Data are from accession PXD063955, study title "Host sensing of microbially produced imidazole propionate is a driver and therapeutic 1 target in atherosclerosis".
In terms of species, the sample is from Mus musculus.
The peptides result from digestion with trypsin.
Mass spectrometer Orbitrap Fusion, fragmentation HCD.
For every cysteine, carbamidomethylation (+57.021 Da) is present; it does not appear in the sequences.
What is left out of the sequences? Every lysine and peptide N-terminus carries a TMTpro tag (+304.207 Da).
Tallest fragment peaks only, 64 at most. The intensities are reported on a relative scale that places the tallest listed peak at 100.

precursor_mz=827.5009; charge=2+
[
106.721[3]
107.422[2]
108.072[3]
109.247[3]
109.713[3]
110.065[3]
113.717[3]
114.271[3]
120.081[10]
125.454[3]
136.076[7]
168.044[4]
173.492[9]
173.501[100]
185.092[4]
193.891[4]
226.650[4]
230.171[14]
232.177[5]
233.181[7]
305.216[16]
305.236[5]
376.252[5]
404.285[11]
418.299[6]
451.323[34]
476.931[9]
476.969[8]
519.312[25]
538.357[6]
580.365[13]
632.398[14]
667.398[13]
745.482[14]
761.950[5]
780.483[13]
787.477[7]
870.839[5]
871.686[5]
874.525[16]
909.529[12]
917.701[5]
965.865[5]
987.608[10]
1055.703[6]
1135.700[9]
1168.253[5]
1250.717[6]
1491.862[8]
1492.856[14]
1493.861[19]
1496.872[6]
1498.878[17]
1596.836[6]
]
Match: VDLIELSEK - firm
Modifications: only the fixed ones | Calculated mass: 1652.9846 Da | Error: +1.6 ppm | Backbone bonds with an ion: 8 of 8 | Protein's organism: Mus musculus | Precursor neutral mass: 1652.987 Da
Fragment annotation:
- y1, 451.323
- y2, 580.365
- y3, 667.398
- y4, 780.483
- y5, 909.529
- y7, 1135.700
- y8, 1250.717
- b1, 404.285
- b2, 519.312
- b3, 632.398
- b4, 745.482
- b5, 874.525
- b6, 987.608
- whole tag, 305.216